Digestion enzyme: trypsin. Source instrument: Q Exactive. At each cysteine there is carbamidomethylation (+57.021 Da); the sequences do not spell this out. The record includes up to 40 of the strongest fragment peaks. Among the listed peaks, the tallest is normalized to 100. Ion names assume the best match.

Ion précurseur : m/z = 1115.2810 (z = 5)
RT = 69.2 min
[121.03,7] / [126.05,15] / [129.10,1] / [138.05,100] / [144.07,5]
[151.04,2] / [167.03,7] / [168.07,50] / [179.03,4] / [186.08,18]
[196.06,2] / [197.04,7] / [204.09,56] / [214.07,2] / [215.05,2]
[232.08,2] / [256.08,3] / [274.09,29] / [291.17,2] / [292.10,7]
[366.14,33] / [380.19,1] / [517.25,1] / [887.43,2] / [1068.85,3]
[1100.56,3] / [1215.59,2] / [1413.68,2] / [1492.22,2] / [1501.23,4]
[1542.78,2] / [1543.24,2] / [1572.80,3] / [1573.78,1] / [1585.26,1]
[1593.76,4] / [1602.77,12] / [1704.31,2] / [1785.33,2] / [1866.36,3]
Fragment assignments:
129.10	y(1)-18
138.05	oxonium HexNAc fragment
144.07	oxonium HexNAc fragment
168.07	oxonium HexNAc-2H2O
186.08	oxonium HexNAc-H2O
204.09	oxonium HexNAc
274.09	oxonium NeuAc-H2O
291.17	y(3)
292.10	oxonium NeuAc
366.14	oxonium HexHexNAc
380.19	b(3)
517.25	b(4)
887.43	b(7)
1068.85	Y1^3
1100.56	y(9)
1215.59	y(10)
1501.23	Y0^2
1572.80	y(13)
1602.77	Y1^2
1704.31	Y2^2
1866.36	Y4^2
Top candidate: ELHHLQEQN(+2569.90)VSNPFLDKEEFYIGSK isolated at M+1
Chance of being right: 0.90
Modified residues: an N-glycan of composition HexNAc5Hex6NeuAc2 on N9
Elemental formula: C233H360N42O114
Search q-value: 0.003
Neutral mass: 5571.369 Da (M+1 peak)
Stretches of unproven order: E1-H3, L5-E7, Q8-N12, P13-L15, K17-I22, G23-K25